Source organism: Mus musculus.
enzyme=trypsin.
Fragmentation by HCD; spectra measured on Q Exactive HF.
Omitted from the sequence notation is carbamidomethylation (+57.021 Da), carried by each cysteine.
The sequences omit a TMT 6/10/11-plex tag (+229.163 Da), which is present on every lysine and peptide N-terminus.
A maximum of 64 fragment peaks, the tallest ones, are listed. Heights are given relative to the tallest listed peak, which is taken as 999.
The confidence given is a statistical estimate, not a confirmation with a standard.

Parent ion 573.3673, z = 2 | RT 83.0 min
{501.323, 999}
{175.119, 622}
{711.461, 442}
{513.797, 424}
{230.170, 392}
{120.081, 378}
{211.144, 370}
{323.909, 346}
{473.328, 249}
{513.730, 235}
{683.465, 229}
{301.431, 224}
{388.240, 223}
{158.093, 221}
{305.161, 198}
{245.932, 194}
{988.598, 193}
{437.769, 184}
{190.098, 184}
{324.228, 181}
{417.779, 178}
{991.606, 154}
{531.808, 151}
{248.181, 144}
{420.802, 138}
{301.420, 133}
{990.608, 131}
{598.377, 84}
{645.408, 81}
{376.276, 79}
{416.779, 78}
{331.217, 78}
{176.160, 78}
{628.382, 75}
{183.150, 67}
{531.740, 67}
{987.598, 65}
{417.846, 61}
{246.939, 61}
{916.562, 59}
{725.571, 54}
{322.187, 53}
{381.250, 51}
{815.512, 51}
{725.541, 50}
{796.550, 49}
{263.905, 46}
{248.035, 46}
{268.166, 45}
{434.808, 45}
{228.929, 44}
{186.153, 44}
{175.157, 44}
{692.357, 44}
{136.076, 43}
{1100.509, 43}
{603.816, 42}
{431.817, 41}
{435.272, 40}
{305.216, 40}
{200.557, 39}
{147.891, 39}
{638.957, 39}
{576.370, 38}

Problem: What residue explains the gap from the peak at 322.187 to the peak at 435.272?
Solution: The gap comes to 113.085. The residue that fits is leucine or isoleucine (L/I), residue mass 113.084.

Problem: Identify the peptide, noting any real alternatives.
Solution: TGLPLIFR
Match confidence: 0.99

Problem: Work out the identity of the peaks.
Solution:
* 175.12 = y1 +R
* 322.19 = y2 +F
* 435.27 = y3 +I
* 645.41 = y5 +PL
* 815.51 = y7 +GL
* 331.22 = b1 +T
* 388.24 = b2 +G
* 501.32 = b3 +L
* 598.38 = b4 +P
* 711.46 = b5 +L
* 158.09 = y1-NH3
* 305.16 = y2-NH3
* 628.38 = y5-NH3
* 473.33 = a3
* 683.47 = a5
* 268.17 = GLP internal
* 324.23 = LPL internal
* 381.25 = GLPL internal
* 120.08 = F immonium
* 230.17 = tag ion

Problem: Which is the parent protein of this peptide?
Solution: Vacuolar protein sorting 13D (Vps13d, B1ART2), residues 3291 to 3298.

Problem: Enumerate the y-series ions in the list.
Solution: y1, y2, y3, y5 and y7.

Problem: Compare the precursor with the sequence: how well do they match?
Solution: Theory gives m/z 573.3658; the error is then +2.6 ppm.